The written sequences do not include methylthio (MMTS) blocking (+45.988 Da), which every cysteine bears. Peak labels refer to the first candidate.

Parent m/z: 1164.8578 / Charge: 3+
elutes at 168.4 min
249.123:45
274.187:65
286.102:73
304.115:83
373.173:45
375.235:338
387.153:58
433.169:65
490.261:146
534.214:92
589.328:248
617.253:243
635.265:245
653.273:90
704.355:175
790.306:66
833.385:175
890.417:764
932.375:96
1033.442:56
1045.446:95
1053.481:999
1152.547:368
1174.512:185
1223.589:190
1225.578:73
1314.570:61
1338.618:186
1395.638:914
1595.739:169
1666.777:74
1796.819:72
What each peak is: 274.187: y2 +VR | 375.235: y3 +T | 490.261: y4 +D | 589.328: y5 +V | 704.355: y6 +D | 833.385: y7 +E | 890.417: y8 +G | 1053.481: y9 +Y | 1152.547: y10 +V | 1223.589: y11 +A | 1338.618: y12 +D | 1395.638: y13 +G | 1595.739: y15 +SI | 1666.777: y16 +A | 304.115: b3 +SDT | 653.273: b6 +FTT | 286.102: b3-H2O | 433.169: b4-H2O | 534.214: b5-H2O | 635.265: b6-H2O | 1033.442: b10-H2O | 249.123: int. TF | 373.173: int. SIGD
Potential peptides:
- SDTFTTPTAEMMEAALEASIGDAVYGEDVDTVR [99%]
Modified residues: none
Theoretical neutral mass: 3491.5596 Da
Error: -2.3 ppm
Explained intensity: 86%
Bonds covered: 16 of 32
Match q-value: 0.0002
Source protein: Low specificity L-threonine aldolase (GLY1, P37303)
Residues: 19-51
Neutral mass: 3491.552 Da

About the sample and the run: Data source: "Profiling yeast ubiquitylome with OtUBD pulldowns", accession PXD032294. The sample originates from Saccharomyces cerevisiae. Recorded for this sample: material: whole cell lysate, affinity pulldown eluate; medium: YPD; time: mid-exponential phase. The proteins underwent trypsin digestion. The mass spectrometer was Q Exactive.